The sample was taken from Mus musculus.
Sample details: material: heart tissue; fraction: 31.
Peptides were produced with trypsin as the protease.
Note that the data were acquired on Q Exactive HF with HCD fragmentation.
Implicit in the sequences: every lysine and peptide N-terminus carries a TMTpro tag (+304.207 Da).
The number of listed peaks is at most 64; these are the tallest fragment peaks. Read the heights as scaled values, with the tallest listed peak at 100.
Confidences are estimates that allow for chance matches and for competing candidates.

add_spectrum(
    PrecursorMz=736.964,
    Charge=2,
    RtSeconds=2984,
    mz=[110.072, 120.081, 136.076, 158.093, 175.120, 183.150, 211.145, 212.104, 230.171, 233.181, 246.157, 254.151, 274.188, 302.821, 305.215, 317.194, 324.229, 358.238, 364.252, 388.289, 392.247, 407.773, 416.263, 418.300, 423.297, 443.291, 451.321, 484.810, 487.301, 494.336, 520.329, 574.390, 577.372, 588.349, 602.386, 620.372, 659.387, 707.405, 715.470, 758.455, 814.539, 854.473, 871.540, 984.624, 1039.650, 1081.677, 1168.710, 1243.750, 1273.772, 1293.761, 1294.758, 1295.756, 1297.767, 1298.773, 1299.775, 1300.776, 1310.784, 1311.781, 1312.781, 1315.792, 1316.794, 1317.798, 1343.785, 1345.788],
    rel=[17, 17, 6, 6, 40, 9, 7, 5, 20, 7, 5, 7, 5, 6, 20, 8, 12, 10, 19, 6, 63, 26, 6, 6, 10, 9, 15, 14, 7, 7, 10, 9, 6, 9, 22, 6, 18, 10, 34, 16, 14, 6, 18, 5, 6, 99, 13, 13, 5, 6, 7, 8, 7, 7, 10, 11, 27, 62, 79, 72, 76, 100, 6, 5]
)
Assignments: 175.120 = y1 +R; 246.157 = y2 +A; 317.194 = y3 +A; 416.263 = y4 +V; 487.301 = y5 +A; 588.349 = y6 +T; 659.387 = y7 +A; 758.455 = y8 +V; 871.540 = y9 +L; 984.624 = y10 +I; 1081.677 = y11 +P; 392.247 = b1 +S; 602.386 = b3 +PI; 715.470 = b4 +L; 814.539 = b5 +V; 158.093 = y1-NH3; 1039.650 = b8-H2O; 364.252 = a1; 574.390 = a3; 324.229 = int PIL; 423.297 = int PILV; 494.336 = int PILVA; 305.215 = intact tag
Best candidate: SPILVATAVAAR
Match confidence: near certain
Calculated monoisotopic mass: 1471.9047 Da
Explained intensity: 38%
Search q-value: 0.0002
Order not fixed by the main ion series: none